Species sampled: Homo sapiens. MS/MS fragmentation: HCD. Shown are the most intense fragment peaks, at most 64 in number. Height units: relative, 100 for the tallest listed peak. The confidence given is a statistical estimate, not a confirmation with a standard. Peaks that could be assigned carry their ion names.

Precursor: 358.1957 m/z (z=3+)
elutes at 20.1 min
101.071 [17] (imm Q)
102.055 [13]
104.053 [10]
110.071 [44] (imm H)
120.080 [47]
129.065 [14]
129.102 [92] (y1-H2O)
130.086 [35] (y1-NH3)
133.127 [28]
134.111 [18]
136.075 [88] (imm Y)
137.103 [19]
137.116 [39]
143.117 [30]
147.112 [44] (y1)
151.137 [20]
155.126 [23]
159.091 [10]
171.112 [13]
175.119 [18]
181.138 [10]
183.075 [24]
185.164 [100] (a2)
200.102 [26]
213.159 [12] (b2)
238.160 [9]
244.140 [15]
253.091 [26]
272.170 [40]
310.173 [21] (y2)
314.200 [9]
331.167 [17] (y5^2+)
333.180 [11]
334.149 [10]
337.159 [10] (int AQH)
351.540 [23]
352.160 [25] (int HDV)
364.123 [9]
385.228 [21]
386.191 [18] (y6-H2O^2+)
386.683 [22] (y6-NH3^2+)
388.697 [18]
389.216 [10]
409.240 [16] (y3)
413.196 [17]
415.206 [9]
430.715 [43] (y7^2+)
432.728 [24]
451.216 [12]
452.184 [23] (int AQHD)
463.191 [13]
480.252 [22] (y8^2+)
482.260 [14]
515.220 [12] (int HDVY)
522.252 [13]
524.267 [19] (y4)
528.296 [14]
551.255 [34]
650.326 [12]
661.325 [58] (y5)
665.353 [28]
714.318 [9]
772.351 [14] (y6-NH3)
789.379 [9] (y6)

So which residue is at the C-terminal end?
Lysine, K.

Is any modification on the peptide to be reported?
No, none.

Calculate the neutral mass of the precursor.
Taking the proton mass 1.00728 off the m/z and then multiplying by 3 gives 1071.565 Da.

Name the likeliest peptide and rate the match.
LVAQHDVYK
ID confidence: 99%

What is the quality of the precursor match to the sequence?
Referenced to the computed m/z of 358.1977, the error is -5.6 ppm.

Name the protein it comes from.
Electron transfer flavoprotein subunit alpha, mitochondrial (ETFA, P13804), residues 77 to 85.